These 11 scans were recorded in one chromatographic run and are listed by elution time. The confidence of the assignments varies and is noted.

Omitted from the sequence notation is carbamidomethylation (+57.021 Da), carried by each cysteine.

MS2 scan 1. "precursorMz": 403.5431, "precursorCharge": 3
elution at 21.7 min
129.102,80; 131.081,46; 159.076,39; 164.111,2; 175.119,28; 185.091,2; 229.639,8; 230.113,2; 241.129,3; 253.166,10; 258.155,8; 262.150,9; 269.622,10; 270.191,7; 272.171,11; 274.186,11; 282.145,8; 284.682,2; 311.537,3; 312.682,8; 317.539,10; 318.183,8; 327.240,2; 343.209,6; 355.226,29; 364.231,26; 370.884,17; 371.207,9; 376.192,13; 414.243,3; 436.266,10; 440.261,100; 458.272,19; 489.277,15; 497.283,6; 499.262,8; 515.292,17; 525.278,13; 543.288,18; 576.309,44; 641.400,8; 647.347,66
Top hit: RTPSTKPS[Phospho]VR, fairly high, 90%
Mass error: +0.0 ppm
Annotation: 175.12 = y1, 241.13 = b2-17, 258.16 = b2, 269.62 = y4^2+, 274.19 = y2, 284.68 = y5-98^2+, 343.21 = y3-98, 370.88 = p-98^3+, 440.26 = y4-98, 515.29 = a5, 525.28 = b5-18, 543.29 = b5

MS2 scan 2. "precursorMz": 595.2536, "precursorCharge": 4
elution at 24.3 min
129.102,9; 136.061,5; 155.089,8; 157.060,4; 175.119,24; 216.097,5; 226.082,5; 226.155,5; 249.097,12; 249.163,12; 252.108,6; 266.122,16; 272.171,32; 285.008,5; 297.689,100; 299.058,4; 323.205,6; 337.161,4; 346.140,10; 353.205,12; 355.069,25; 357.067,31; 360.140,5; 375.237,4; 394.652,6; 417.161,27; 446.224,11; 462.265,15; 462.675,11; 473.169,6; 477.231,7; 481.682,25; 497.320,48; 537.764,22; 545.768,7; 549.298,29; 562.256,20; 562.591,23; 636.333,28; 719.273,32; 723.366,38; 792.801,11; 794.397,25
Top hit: NRHS[Phospho]PDHPGM[Oxidation]GSSQASSSSSLR, fairly high, 85%
Mass error: -0.6 ppm
Annotation: 175.12 = y1, 360.14 = b9^3+, 375.24 = y3, 462.27 = y4, 462.68 = b7^2+, 477.23 = b4-98, 549.30 = y5, 636.33 = y6, 723.37 = y7, 792.80 = b14^2+, 794.40 = y8

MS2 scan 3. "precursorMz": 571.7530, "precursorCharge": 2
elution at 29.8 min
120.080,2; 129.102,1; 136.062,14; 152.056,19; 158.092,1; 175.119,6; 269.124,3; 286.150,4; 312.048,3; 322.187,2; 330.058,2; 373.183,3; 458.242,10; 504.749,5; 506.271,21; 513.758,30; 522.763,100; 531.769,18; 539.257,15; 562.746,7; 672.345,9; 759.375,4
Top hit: ERSPS[Phospho]PSFR, high, 98%
Mass error: -0.3 ppm
Annotation: 120.08 = immonium F, 158.09 = y1-17, 175.12 = y1, 269.12 = b2-17, 286.15 = b2, 322.19 = y2, 373.18 = b3, 458.24 = y8-98^2+, 506.27 = y4, 522.76 = p-98^2+, 539.26 = b5-98, 562.75 = p-18^2+, 672.35 = y6-98, 759.38 = y7-98

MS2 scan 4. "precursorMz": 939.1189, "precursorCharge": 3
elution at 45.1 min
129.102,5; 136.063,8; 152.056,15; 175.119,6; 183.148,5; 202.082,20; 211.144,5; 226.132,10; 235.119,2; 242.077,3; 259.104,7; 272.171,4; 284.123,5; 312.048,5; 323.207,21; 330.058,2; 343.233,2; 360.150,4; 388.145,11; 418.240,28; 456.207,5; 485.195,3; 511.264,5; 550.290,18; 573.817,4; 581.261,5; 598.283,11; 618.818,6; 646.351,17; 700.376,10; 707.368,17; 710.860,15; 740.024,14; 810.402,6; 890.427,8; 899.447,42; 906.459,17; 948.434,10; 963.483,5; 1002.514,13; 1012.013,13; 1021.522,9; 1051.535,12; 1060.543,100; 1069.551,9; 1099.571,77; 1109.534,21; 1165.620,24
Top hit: NSGEPLPPKPGPGS[Phospho]PSHPGALDLDGVSR, high, 98%
Mass error: +0.4 ppm
Annotation: 175.12 = y1, 183.15 = internal-PL-28, 202.08 = b2, 211.14 = internal-PL, 235.12 = internal-HP, 242.08 = b3-17, 259.10 = b3, 284.12 = internal-GEP, 323.21 = internal-PPK, 360.15 = a4, 388.15 = b4, 418.24 = y4, 485.20 = b5, 550.29 = y11^2+, 581.26 = b6-17, 598.28 = b6, 618.82 = y12^2+, 646.35 = y6, 710.86 = y14^2+, 899.45 = y19-98^2+, 906.46 = p-98^3+, 948.43 = y19^2+, 1002.51 = y10, 1012.01 = y21-98^2+, 1060.54 = y22-98^2+, 1099.57 = y11, 1109.53 = y22^2+, 1165.62 = y24-98^2+

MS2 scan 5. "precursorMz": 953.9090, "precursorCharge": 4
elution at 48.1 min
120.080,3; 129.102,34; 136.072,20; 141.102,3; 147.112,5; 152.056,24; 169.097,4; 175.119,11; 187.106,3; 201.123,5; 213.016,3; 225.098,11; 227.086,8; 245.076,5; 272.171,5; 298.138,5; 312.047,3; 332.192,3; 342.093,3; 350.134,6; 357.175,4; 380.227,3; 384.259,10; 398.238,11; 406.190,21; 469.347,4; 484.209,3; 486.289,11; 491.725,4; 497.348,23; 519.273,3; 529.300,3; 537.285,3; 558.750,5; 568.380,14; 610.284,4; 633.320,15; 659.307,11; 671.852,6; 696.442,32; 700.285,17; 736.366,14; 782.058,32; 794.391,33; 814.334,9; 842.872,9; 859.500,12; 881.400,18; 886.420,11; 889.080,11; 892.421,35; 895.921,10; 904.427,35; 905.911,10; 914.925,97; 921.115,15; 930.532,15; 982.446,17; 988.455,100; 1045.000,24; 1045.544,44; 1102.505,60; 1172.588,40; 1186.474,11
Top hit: KAALLAQYADVT[Phospho]DEEDEADEKDDSGATTM[Oxidation]NIGSDK, medium, 80%; alternatively KAALLAQYADVTDEEDEADEKDDS[Phospho]GATTM[Oxidation]NIGSDK, very low, 5%
Annotation (top candidate): 129.10 = y1-18, 147.11 = y1, 350.13 = internal-YAD, 384.26 = b4, 406.19 = y4, 469.35 = a5, 491.73 = y9^2+, 497.35 = b5, 519.27 = y5, 568.38 = b6, 633.32 = y6, 671.85 = b13-98^2+, 696.44 = b7, 736.37 = b14-98^2+, 842.87 = y16^2+, 859.50 = b8, 881.40 = y8, 930.53 = b9, 982.45 = y9

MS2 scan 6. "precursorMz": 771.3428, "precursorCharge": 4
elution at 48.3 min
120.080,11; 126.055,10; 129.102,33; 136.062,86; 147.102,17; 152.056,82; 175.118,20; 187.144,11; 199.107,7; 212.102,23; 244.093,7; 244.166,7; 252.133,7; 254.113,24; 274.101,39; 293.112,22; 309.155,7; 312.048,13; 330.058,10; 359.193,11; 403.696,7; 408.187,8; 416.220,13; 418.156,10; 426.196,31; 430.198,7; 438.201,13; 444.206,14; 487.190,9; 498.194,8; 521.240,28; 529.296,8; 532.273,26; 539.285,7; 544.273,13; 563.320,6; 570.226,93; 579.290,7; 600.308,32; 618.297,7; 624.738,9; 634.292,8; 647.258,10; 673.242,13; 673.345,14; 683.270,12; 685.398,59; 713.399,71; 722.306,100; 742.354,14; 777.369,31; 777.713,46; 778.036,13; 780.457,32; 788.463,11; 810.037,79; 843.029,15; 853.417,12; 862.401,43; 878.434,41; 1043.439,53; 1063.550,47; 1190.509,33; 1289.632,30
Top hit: TGDLGIPPNPEDRS[Phospho]PS[Phospho]PEPIYNSEGKR, fairly high, 90%
Mass error: -2.0 ppm
Annotation: 175.12 = y1, 274.10 = b3, 426.20 = b5-18, 444.21 = b5, 532.27 = y9^2+, 539.29 = b6-18, 777.37 = y13^2+, 853.42 = y7, 1063.55 = y9, 1289.63 = y11

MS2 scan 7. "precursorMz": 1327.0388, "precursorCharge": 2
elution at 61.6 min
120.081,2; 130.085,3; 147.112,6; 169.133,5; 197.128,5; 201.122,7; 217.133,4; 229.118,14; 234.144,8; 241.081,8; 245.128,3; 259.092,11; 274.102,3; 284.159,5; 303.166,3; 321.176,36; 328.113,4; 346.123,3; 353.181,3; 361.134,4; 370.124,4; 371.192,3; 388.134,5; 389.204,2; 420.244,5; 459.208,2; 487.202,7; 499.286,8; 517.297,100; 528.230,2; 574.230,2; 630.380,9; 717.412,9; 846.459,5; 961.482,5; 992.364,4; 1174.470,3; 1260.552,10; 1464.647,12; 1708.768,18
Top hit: VEEESTGDPFGFDS[Phospho]DDESLPVSSK, high, 99%
Mass error: -0.4 ppm
Annotation: 120.08 = immonium F, 130.09 = y1-17, 147.11 = y1, 169.13 = internal-PV-28, 197.13 = internal-PV, 201.12 = a2, 217.13 = internal-PF-28, 229.12 = b2, 234.14 = y2, 241.08 = internal-EE-18, 245.13 = internal-PF, 259.09 = internal-EE, 274.10 = internal-TGD, 284.16 = internal-PVS, 303.17 = y3-18, 321.18 = y3, 328.11 = internal-EES-18, 346.12 = internal-EES, 361.13 = internal-STGD, 370.12 = internal-EEE-18, 371.19 = internal-PVSS, 388.13 = internal-EEE, 420.24 = y4, 459.21 = a4, 487.20 = b4, 499.29 = y5-18, 517.30 = y5, 574.23 = b5, 630.38 = y6, 717.41 = y7, 846.46 = y8, 961.48 = y9, 1260.55 = y12-98, 1464.65 = y14-98, 1708.77 = y16-98

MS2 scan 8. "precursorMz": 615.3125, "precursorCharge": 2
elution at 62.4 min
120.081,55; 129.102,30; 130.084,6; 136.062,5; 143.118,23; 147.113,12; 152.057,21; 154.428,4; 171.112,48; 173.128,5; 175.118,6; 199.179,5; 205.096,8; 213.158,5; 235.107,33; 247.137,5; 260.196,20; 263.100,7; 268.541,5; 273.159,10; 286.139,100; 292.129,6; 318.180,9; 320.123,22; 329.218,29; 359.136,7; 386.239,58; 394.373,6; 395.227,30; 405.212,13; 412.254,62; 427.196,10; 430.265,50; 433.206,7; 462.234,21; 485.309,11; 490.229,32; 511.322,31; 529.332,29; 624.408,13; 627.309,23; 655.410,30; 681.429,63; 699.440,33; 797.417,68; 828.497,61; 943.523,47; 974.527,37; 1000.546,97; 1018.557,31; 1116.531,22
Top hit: IGDFGLVTS[Phospho]LK, high, 98%
Mass error: -0.0 ppm
Annotation: 120.08 = immonium F, 129.10 = y1-18, 130.08 = y1-17, 143.12 = a2, 147.11 = y1, 171.11 = b2, 205.10 = internal-FG, 213.16 = internal-LV, 235.11 = internal-DF-28, 260.20 = y2, 263.10 = internal-DF, 286.14 = b3, 318.18 = internal-FGL, 320.12 = internal-GDF, 329.22 = y3-98, 405.21 = a4, 427.20 = y3, 430.27 = y4-98, 433.21 = b4, 462.23 = a5, 490.23 = b5, 529.33 = y5-98, 627.31 = y5, 699.44 = y7-98, 797.42 = y7, 1018.56 = y10-98, 1116.53 = y10

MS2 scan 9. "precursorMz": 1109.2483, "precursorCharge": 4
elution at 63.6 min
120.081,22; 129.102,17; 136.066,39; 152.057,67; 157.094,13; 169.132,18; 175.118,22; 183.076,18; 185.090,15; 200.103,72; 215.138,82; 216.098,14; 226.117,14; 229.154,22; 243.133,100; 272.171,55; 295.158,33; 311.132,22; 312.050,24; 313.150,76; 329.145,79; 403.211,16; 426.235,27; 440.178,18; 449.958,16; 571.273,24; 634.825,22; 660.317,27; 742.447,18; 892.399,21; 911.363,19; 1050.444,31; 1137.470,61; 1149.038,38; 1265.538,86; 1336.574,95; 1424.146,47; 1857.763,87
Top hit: LEAQEMPSQLFTLGASEHS[Phospho]PLKTPYFDAGASCTEQEMPR, very low, 35%; alternatively LEAQEMPSQLFTLGASEHSPLKT[Phospho]PYFDAGASCTEQEMPR, very low, 15%; alternatively LEAQEMPS[Phospho]QLFTLGASEHSPLKTPYFDAGASCTEQEMPR, very low, 15%; alternatively LEAQEMPSQLFTLGASEHSPLKTPY[Phospho]FDAGASCTEQEMPR, very low, 10%
Annotation (top candidate): 120.08 = immonium F, 175.12 = y1, 200.10 = internal-AQ, 215.14 = a2, 216.10 = internal-SQ, 243.13 = b2, 272.17 = y2, 313.15 = internal-PSQ, 329.15 = internal-EAQ, 403.21 = y3, 426.24 = internal-PSQL, 571.27 = b5, 660.32 = y5, 1050.44 = y8, 1137.47 = y9, 1265.54 = y11, 1336.57 = y12

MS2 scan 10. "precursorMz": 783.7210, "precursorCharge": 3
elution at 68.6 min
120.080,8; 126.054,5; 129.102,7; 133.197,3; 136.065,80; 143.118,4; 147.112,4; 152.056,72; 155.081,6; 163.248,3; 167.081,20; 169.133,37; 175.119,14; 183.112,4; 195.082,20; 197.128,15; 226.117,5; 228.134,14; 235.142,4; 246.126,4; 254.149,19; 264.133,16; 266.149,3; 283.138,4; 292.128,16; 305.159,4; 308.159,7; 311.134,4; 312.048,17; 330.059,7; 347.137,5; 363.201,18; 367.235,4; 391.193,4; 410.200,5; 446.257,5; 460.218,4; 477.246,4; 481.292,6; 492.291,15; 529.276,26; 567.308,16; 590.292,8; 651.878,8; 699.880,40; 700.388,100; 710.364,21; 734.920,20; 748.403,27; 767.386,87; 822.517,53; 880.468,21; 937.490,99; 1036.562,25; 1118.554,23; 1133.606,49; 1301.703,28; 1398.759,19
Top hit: GAVYQAPS[Phospho]PPPAPVGLGSMAVFR, high, 99%
Mass error: +1.0 ppm
Annotation: 120.08 = immonium F, 169.13 = internal-PV-28, 175.12 = y1, 197.13 = internal-PV, 228.13 = b3, 254.15 = internal-PVG, 264.13 = internal-YQ-28, 266.15 = internal-PPA, 292.13 = internal-YQ, 305.16 = y2-17, 347.14 = internal-GSMA, 363.20 = a4, 367.24 = internal-PVGL, 391.19 = b4, 460.22 = internal-YQAP, 492.29 = y4, 567.31 = y11^2+, 590.29 = b6, 699.88 = y14^2+, 710.36 = y6, 748.40 = y15^2+, 767.39 = y7, 880.47 = y8, 937.49 = y9, 1036.56 = y10, 1118.55 = b12-98, 1133.61 = y11, 1301.70 = y13, 1398.76 = y14

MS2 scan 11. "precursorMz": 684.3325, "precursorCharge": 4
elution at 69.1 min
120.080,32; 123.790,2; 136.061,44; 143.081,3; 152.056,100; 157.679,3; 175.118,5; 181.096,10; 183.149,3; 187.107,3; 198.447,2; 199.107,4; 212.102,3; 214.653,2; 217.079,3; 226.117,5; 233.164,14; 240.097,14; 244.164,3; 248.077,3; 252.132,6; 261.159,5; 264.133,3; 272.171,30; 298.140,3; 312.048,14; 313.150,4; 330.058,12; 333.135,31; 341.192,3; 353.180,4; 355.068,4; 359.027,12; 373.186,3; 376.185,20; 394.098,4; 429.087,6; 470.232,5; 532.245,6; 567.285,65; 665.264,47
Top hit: LFDVSEITSAAMVHSLPTAVPES[Phospho]PR, fairly high, 90%
Mass error: -2.8 ppm
Annotation: 120.08 = immonium F, 143.08 = internal-AA, 175.12 = y1, 181.10 = internal-PT-18, 187.11 = internal-VS, 199.11 = internal-PT, 217.08 = internal-SE, 233.16 = a2, 261.16 = b2, 272.17 = y2, 333.14 = y5^2+, 341.19 = y3-98, 373.19 = internal-AAMV, 376.19 = b3, 394.10 = internal-PES[Phospho], 470.23 = y4-98, 567.29 = y5-98, 665.26 = y5

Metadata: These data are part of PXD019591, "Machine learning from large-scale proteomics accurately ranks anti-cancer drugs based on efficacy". The sample was obtained from Homo sapiens. Conditions of this sample: material: cancer cell line. The digesting enzyme was trypsin. Acquisition instrument: Q Exactive Plus.